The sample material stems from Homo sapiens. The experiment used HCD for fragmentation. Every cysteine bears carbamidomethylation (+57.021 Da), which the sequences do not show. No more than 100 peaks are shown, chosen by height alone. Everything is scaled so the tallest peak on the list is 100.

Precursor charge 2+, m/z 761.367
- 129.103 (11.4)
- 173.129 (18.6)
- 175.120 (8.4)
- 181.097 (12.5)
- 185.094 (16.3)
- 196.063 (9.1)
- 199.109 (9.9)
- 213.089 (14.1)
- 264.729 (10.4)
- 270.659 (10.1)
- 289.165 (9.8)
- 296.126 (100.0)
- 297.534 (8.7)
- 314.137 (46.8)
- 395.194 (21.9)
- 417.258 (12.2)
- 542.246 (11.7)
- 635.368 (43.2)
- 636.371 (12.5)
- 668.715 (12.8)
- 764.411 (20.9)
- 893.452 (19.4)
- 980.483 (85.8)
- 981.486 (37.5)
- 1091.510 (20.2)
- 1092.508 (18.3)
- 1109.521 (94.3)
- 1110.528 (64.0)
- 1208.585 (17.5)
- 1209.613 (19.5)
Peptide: DPTVESEEAFKNR
Match confidence: near certain
Share of listed intensity explained: 87%
Bonds covered: 10 of 12
Protein match: Mortality factor 4-like protein 2 (MORF4L2, Q15014)
Species: Homo sapiens
Ions assigned: 175.120 (y1), 181.097 (internal PT-H2O), 185.094 (a2), 199.109 (internal PT), 213.089 (b2), 289.165 (y2), 296.126 (b3-H2O), 314.137 (b3), 395.194 (b4-H2O), 417.258 (y3), 542.246 (b5), 635.368 (y5), 636.371 (y5+i), 764.411 (y6), 893.452 (y7), 980.483 (y8), 981.486 (y8+i), 1091.510 (y9-H2O), 1092.508 (y9-H2O+i), 1109.521 (y9), 1110.528 (y9+i), 1208.585 (y10)